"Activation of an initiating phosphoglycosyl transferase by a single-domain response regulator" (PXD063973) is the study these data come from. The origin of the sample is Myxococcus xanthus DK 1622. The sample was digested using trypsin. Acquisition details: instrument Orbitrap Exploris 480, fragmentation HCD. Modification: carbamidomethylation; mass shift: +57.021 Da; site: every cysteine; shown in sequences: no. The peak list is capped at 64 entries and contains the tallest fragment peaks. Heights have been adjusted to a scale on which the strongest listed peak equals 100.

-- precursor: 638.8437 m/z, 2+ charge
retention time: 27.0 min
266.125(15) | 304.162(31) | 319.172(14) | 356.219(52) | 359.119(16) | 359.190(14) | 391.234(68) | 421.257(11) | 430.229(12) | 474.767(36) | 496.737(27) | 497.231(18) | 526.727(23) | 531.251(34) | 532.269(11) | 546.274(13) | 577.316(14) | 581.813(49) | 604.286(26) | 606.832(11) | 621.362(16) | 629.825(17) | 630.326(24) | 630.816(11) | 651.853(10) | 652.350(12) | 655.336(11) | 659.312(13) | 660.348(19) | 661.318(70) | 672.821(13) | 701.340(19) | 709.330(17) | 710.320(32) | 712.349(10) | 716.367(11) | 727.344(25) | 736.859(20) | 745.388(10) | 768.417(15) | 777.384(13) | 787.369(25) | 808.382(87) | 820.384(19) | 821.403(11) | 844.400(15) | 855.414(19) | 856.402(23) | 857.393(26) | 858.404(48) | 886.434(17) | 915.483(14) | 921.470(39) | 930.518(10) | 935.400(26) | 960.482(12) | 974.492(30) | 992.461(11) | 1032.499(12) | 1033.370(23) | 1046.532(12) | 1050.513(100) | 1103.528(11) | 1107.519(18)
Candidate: IIEIFGPESSGK, probability 90%
Mods: none; Molecular formula: C58H93N13O19; Calculated mass: 1275.6711 Da; Precursor error: +1.4 ppm; Matched intensity: 26%; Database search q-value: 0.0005; Observed mass: 1275.673 Da; Order taken from the database: G6-K12
Peak labels: [(1050.513, "y10"), (808.382, "y8"), (661.318, "y7"), (356.219, "b3"), (921.470, "y9"), (630.326, "precursor-NH3^2"), (1032.499, "y10-H2O")]